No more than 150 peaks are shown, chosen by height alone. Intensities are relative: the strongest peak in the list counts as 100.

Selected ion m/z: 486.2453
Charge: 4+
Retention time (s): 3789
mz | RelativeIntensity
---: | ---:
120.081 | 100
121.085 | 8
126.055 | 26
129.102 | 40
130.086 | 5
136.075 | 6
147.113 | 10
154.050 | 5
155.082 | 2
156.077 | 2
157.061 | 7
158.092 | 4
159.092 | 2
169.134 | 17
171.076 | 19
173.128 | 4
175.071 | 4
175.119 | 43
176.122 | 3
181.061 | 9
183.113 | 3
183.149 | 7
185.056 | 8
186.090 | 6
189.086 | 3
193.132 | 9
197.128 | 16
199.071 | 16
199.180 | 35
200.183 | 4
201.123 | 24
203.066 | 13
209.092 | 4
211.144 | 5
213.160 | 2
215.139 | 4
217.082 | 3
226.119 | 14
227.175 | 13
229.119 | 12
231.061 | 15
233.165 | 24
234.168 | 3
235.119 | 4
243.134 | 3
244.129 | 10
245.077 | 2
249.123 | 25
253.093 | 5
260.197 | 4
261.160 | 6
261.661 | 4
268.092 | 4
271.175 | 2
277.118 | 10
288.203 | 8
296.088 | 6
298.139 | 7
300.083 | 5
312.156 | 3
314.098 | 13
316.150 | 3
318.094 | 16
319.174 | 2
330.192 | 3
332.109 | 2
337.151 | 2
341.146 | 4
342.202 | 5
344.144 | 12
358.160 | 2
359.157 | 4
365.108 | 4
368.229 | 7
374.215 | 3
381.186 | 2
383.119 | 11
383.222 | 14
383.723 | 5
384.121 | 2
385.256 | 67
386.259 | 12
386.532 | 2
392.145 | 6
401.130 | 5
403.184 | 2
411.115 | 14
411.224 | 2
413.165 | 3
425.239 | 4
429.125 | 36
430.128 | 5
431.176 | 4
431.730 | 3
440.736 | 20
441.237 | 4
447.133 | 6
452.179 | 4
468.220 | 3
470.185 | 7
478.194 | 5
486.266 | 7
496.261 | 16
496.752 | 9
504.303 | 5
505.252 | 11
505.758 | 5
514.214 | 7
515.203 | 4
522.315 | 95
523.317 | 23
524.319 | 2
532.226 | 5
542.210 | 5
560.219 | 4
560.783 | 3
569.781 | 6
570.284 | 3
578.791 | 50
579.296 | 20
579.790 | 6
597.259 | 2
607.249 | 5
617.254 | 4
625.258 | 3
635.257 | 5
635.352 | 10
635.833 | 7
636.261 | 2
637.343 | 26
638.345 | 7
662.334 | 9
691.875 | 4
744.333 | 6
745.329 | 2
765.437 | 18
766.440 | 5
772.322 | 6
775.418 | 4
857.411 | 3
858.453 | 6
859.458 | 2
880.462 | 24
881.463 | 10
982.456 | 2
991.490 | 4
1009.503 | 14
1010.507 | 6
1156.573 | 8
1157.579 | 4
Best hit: ESDDLLIFEDKDHPLR (confidence 99%)
PTMs: none
Theoretical neutral mass: 1940.9480 Da
Precursor mass error: +2.1 ppm
Intensity explained: 71%
Bonds covered: 13 of 15
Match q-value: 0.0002
Taxon: Treponema denticola
Precursor neutral mass: 1940.952 Da
Stretches of unproven order: E1-S2
Ions assigned:
  175.119 y1+
  288.203 y2+
  385.256 y3+
  193.132 y3++
  522.315 y4+
  637.343 y5+
  319.174 y5++
  765.437 y6+
  383.222 y6++
  880.462 y7+
  440.736 y7++
  1009.503 y8+
  505.252 y8++
  1156.573 y9+
  578.791 y9++
  691.875 y11++
  217.082 b2+
  332.109 b3+
  447.133 b4+
  560.219 b5+
  158.092 y1-NH3+
  271.175 y2-NH3+
  368.229 y3-NH3+
  504.303 y4-H2O+
  374.215 y6-H2O++
  431.730 y7-H2O++
  991.490 y8-H2O+
  569.781 y9-H2O++
  199.071 b2-H2O+
  314.098 b3-H2O+
  429.125 b4-H2O+
  542.210 b5-H2O+
  189.086 a2+
  532.226 a5+
  175.071 SD-CO internal
  183.149 PL-CO internal
  185.056 SD-H2O internal
  199.180 LL-CO internal
  201.123 DL-CO internal
  203.066 SD internal
  211.144 PL internal
  227.175 LL internal
  229.119 DL internal
  231.061 DD internal
  233.165 IF-CO internal
  235.119 HP internal
  244.129 DK internal
  245.077 ED internal
  249.123 FE-CO internal
  253.093 DH internal
  261.160 IF internal
  277.118 FE internal
  300.083 SDD-H2O internal
  318.094 SDD internal
  342.202 DLL internal
  344.144 DDL internal
  359.157 DKD internal
  381.186 KDH internal
  392.145 FED internal
  431.176 SDDL internal
  120.081 imm(F)
  121.085 imm(F) iso1
  176.122 y1+ iso1
  200.183 LL-CO internal iso1
  234.168 IF-CO internal iso1
  383.723 y6++ iso1
  386.259 y3+ iso1
  430.128 b4-H2O+ iso1
  441.237 y7++ iso1
  505.758 y8++ iso1
  523.317 y4+ iso1
  524.319 y4+ iso2
  570.284 y9-H2O++ iso1
  579.296 y9++ iso1
  638.345 y5+ iso1
  766.440 y6+ iso1
  881.463 y7+ iso1
  1010.507 y8+ iso1
  1157.579 y9+ iso1

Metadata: The sample comes from Treponema denticola ATCC 35405. SDS-PAGE for 6 min, in-gel trypsin digestion, Orbitrap (Q Exactive) LC-MS/MS, label-free quantification with MaxQuant. Experimental condition: strain: ATCC 35405. Peptides were generated by digestion with trypsin. Recorded on Q Exactive.